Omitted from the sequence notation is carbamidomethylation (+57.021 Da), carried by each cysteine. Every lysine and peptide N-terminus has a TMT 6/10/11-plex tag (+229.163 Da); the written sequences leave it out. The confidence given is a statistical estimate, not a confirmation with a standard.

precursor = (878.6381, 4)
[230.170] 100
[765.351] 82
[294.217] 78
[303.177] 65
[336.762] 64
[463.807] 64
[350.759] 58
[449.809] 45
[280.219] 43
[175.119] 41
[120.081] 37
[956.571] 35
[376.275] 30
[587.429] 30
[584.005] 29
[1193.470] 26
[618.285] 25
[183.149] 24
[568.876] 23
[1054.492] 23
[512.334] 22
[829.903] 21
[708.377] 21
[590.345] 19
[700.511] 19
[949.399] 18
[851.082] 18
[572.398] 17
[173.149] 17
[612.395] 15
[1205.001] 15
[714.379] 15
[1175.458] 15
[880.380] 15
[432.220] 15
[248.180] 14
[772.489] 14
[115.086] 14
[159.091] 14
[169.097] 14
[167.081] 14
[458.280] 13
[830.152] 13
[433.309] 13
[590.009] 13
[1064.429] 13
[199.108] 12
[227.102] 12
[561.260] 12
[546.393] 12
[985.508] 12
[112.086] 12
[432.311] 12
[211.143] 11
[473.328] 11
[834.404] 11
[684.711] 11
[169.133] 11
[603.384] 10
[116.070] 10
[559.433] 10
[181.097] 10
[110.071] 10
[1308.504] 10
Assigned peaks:
- 175.119: y_1 +R
- 303.177: y_2 +Q
- 432.220: y_3 +E
- 561.260: y_4 +E
- 618.285: y_5 +G
- 765.351: y_6 +F
- 880.380: y_7 +D
- 587.429: b_1 +K
- 294.217: b_1^2+
- 700.511: b_2 +L
- 350.759: b_2^2+
- 463.807: b_4^2+ +PE
- 512.334: b_5^2+ +P
- 568.876: b_6^2+ +L
- 949.399: y_8-H3PO4
- 1064.429: y_9-H3PO4
- 1193.470: y_10-H3PO4
- 1308.504: y_11-H3PO4
- 603.384: b_7-H3PO4^2+
- 559.433: a_1
- 183.149: int LP-CO
- 199.108: int PE-CO
- 211.143: int LP
- 227.102: int PE
- 112.086: immonium R-NH3
- 120.081: immonium F
- 159.091: immonium W
- 230.170: whole tag
Peptide: KLPEPLS[Phospho]WRSDEEDEDS[Phospho]DFGEEQR
Confidence in the match: 55%
Not ruled out: KLPEPLSWRS[Phospho]DEEDEDS[Phospho]DFGEEQR [45%]
The peaks do not settle the modification site.

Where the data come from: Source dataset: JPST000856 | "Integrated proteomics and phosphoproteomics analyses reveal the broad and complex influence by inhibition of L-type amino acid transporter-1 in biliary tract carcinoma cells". Organism: Homo sapiens. Recorded for this sample: strain: HuCCT1; material: biliary tract cancer cells; extract: IMAC phosphopeptide enrichment. The peptides result from digestion with trypsin. Instrument used: Q Exactive.